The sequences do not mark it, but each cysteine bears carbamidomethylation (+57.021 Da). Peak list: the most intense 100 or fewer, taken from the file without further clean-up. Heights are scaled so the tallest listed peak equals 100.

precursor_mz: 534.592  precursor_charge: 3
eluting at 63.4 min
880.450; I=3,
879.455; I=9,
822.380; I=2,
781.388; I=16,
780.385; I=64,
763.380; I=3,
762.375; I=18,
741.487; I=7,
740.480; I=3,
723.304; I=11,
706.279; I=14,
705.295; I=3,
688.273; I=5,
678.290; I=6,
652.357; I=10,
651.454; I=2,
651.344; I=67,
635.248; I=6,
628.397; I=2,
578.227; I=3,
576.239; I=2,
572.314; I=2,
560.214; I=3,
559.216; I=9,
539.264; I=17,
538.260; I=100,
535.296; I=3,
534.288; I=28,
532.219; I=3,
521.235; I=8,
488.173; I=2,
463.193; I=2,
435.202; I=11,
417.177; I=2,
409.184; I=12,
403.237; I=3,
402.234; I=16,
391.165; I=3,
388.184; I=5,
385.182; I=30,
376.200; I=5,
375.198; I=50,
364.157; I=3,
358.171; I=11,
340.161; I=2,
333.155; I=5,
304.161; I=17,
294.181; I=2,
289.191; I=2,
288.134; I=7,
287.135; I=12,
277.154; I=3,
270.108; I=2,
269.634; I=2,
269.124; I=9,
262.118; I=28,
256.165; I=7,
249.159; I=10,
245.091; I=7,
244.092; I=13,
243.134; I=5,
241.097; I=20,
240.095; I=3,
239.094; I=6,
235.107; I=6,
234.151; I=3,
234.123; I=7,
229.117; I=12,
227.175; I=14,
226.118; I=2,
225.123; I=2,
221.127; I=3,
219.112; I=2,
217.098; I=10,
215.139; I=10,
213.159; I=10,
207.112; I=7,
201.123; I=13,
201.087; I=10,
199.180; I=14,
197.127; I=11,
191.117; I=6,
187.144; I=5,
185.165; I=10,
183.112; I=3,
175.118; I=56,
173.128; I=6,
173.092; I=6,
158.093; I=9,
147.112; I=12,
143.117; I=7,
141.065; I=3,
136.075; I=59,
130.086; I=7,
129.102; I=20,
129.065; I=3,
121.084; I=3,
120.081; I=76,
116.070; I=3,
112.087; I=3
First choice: FNFADGAVELYAER
Posterior probability: 99%
Other possibilities: n/a
Modifications: none; Intensity explained: 69%; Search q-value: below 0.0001; Protein: 40S ribosomal protein S3 (PTTT1_LOCUS48899, A0A8J9X6S6); Organism: Phaeodactylum tricornutum; Measured neutral mass: 1600.754 Da
What each peak is:
- 112.087: immonium R-NH3
- 120.081: immonium F
- 121.084: immonium F iso1
- 129.065: internal GA
- 136.075: immonium Y
- 158.093: y1-NH3+
- 173.092: internal AE-CO
- 175.118: y1+
- 191.117: internal FA-CO
- 201.087: internal AE
- 201.123: internal VE-CO
- 207.112: internal YA-CO
- 215.139: internal EL-CO
- 219.112: internal FA
- 225.123: internal EL-H2O
- 229.117: internal VE
- 234.123: a2+
- 235.107: internal YA
- 243.134: internal EL
- 244.092: internal ADG
- 245.091: b2-NH3+
- 249.159: internal LY-CO
- 262.118: b2+
- 269.634: y4++
- 277.154: internal LY
- 287.135: y2-NH3+
- 304.161: y2+
- 333.155: internal NFA
- 358.171: y3-NH3+
- 375.198: y3+
- 376.200: y3+ iso1
- 409.184: b3+
- 463.193: b4-NH3+
- 521.235: y4-NH3+
- 538.260: y4+
- 539.264: y4+ iso1
- 578.227: b5-NH3+
- 635.248: b6-NH3+
- 651.344: y5+
- 705.295: b7-H2O+
- 706.279: b7-NH3+
- 723.304: b7+
- 762.375: y6-H2O+
- 763.380: y6-H2O+ iso1
- 780.385: y6+
- 781.388: y6+ iso1
- 822.380: b8+
- 879.455: y7+

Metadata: The sample derives from Phaeodactylum tricornutum. Experimental condition: material: cells. Cleavage enzyme: trypsin. Instrument: Q Exactive Plus.